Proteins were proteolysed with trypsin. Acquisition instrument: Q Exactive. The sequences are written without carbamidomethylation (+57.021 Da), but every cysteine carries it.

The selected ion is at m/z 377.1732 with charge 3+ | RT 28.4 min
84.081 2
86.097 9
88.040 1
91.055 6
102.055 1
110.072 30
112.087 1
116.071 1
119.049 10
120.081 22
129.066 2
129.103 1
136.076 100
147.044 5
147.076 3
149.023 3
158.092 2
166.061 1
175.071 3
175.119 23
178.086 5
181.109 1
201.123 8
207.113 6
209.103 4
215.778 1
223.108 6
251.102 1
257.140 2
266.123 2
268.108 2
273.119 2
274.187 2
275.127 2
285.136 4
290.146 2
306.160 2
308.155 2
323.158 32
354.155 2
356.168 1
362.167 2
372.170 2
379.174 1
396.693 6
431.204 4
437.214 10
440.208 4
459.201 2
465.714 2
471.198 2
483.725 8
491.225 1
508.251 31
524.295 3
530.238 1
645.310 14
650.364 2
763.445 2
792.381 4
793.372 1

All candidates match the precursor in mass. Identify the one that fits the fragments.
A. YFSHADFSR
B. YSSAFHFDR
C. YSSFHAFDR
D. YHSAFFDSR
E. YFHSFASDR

Chosen: C (YSSFHAFDR). The number of matched b and y ions is 2 for A, 8 for B, 11 for C, 3 for D and 3 for E.

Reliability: 0.99
Annotation:
88.040  imm(D)
110.072  imm(H)
112.087  imm(R-NH3)
120.081  imm(F)
136.076  imm(Y)
147.076  SS-CO internal
158.092  y1-NH3
175.071  SS internal
175.119  y1
181.109  HA-CO internal
209.103  HA internal
223.108  a2
251.102  b2
257.140  FH-CO internal
273.119  y2-NH3
285.136  FH internal
290.146  y2
323.158  y5 2+
354.155  SFH-H2O internal
372.170  SFH internal
396.693  y6 2+
431.204  y7-H2O 2+
437.214  y3
440.208  y7 2+
459.201  SSFH internal
471.198  HAFD internal
483.725  y8 2+
491.225  y4-NH3
508.251  y4
645.310  y5
792.381  y6